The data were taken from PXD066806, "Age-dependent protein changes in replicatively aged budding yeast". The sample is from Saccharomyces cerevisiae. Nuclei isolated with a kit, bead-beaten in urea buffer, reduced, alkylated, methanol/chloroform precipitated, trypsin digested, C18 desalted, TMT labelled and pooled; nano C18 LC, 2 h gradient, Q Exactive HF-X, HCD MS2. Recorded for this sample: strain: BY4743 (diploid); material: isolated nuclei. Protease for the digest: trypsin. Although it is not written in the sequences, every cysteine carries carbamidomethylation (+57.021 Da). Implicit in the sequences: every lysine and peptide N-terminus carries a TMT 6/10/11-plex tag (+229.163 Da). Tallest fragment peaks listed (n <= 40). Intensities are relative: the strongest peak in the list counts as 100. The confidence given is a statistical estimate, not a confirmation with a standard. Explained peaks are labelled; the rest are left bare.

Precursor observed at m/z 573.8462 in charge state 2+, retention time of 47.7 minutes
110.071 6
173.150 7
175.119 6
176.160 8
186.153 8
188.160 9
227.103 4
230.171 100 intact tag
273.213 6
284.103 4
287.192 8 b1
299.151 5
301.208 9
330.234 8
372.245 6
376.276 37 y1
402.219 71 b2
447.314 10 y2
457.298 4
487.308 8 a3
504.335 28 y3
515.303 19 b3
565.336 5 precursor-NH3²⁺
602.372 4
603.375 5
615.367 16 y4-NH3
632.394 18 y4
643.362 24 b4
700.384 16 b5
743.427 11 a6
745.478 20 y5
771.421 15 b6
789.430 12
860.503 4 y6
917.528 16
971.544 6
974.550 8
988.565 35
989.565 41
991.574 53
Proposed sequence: GDIQGAK [secure]
PTMs: only the fixed ones | Explained intensity: 60% | Bond coverage: 6 of 6 | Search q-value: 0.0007 | Protein match: Coatomer subunit beta' (SEC27, P41811) | Residues: 750-756 | Organism: Saccharomyces cerevisiae | Neutral mass: 1145.678 Da | Cleavage: one end was not made by the enzyme | Stretches of unproven order: none